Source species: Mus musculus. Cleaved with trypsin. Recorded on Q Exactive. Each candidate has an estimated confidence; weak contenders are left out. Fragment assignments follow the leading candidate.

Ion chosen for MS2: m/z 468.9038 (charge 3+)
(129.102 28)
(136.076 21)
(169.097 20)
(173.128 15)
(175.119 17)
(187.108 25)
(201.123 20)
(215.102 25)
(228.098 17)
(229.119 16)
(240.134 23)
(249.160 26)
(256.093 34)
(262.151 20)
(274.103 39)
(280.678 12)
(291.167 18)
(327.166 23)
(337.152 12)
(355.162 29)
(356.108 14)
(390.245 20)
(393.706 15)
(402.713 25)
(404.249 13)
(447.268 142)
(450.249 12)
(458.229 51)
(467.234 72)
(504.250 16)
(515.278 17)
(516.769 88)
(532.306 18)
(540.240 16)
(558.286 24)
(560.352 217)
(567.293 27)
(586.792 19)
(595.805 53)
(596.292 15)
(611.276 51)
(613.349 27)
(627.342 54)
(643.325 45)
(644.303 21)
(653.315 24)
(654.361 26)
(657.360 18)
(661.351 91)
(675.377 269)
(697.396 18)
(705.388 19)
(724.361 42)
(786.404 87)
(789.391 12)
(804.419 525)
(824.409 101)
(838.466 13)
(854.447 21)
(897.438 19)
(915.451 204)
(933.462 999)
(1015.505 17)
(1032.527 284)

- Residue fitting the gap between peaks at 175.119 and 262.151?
  Measured gap 87.032 versus residue mass 87.032: a match to serine (S).

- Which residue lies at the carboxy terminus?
  It is arginine (R).

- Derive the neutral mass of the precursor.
  The calculation (m/z − 1.00728) × 3 returns 1403.690 Da.

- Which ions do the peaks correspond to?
    175.12 y1+ +R
  262.15 y2+ +S
  390.25 y3+ +K
  447.27 y4+ +G
  560.35 y5+ +L
  280.68 y5++
  675.38 y6+ +D
  804.42 y7+ +E
  402.71 y7++
  933.46 y8+ +E
  467.23 y8++
  1032.53 y9+ +V
  516.77 y9++
  567.29 y10++ +T
  595.81 y11++ +G
  653.32 y12++ +D
  215.10 b2+ +VD
  786.40 y7-H2O+
  393.71 y7-H2O++
  915.45 y8-H2O+
  458.23 y8-H2O++
  1015.51 y9-NH3+
  558.29 y10-H2O++
  586.79 y11-H2O++
  355.16 b4-H2O+
  187.11 a2+
  173.13 int. TV-CO
  201.12 int. TV
  229.12 int. VE
  256.09 int. DGT-H2O
  274.10 int. DGT

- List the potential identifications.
  VDGTVEEDLGKSR (prob. 99%)

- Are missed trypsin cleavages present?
  Missed cleavage count: 1; located after K11.